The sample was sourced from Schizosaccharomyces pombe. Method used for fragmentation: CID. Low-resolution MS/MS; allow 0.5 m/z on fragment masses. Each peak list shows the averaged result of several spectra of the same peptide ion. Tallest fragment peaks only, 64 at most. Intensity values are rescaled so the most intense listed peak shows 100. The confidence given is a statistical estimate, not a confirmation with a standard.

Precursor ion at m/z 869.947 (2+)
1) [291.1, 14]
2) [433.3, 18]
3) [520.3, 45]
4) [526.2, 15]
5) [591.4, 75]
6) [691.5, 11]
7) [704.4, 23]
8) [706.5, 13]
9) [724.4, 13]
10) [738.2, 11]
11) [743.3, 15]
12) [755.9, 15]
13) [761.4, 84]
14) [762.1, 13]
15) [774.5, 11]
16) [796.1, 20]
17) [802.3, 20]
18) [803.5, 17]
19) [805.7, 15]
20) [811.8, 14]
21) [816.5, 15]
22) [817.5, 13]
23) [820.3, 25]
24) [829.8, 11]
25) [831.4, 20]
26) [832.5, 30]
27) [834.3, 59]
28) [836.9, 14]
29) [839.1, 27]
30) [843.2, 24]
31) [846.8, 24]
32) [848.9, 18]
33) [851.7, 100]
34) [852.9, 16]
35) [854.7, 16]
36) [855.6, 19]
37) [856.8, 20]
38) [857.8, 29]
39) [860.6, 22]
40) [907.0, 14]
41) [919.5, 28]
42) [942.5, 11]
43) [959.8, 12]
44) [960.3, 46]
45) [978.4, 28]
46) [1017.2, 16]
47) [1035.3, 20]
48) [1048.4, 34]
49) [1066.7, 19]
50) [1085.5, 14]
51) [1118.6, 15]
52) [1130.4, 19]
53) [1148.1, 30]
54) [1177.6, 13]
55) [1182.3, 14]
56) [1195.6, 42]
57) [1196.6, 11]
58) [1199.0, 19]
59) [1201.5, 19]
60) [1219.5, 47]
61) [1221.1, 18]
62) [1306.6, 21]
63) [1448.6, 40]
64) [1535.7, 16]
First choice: DTITLFESAGIASAASGK [very high, 99%]
Modified residues: none | Calculated monoisotopic mass: 1737.8785 Da | Intensity explained: 50% | Backbone bonds with an ion: 12 of 17 | Taxon: Schizosaccharomyces pombe | Residues whose order the peaks leave open: D1-T2, I3-L5, G17-K18
Fragment assignments:
- 761.4: y9
- 591.4: y7
- 1219.5: b12
- 960.3: b9-H2O
- 520.3: y6
- 1195.6: y13
- 1448.6: b15
- 1048.4: y12
- 832.5: y10
- 919.5: y11
- 978.4: b9
- 820.3: b7
- 704.4: y8
- 1306.6: b13
- 1035.3: b10
- 802.3: b7-H2O
- 1201.5: b12-H2O
- 1130.4: b11-H2O
- 433.3: y5
- 1535.7: b16
- 526.2: b5-H2O
- 743.3: y9-H2O
- 291.1: y3
- 762.1: y16++
- 1177.6: y13-H2O
- 691.5: b6
- 1196.6: y13 iso1